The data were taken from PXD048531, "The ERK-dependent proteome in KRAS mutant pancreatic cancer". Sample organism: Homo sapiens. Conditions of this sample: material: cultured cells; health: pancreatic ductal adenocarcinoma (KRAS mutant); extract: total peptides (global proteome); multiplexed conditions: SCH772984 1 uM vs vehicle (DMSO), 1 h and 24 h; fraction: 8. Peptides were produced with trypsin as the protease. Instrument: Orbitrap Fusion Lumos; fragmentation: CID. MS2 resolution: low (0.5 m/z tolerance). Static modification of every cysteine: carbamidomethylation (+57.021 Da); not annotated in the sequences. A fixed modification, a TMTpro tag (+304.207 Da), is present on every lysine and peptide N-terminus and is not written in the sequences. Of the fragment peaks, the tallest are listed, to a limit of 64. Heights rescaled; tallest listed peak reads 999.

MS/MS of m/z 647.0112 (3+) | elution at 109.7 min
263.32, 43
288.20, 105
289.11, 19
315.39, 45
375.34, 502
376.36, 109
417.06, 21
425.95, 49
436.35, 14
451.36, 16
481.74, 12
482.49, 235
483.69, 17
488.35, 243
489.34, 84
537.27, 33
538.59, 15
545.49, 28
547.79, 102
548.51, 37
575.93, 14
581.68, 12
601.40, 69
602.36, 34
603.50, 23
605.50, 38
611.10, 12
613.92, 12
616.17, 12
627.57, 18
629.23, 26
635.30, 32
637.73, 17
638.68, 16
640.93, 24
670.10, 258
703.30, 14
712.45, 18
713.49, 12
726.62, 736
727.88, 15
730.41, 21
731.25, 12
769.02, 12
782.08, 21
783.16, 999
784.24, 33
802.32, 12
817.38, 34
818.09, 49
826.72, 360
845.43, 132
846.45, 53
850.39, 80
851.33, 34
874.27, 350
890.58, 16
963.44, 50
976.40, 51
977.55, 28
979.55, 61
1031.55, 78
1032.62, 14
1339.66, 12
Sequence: MTPSELMDEIISIR, 0.99
PTMs: only the fixed ones; Chemical formula: C77[13C]7H144N18[15N]2O27S2; Monoisotopic mass: 1938.0127 Da; Cleavages seen: 9 of 13; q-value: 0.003; From protein: Myoferlin (MYOF, Q9NZM1); Taxon: Homo sapiens; Peptide ends: one end was not made by the enzyme
Fragment matches: y2 288.20 | y3 375.34 | y3 iso1 376.36 | b6++ 482.49 | y4 488.35 | y4 iso1 489.34 | b2 537.27 | y9++ 545.49 | b7++ 547.79 | y5 601.40 | y5 iso1 602.36 | b8++ 605.50 | b9++ 670.10 | b10++ 726.62 | y6 730.41 | y6 iso1 731.25 | b11++ 783.16 | b12-H2O++ 817.38 | b12++ 826.72 | y7 845.43 | y7 iso1 846.45 | b5 850.39 | b5 iso1 851.33 | b13-H2O++ 874.27 | b6 963.44 | y8 976.40 | y8 iso1 977.55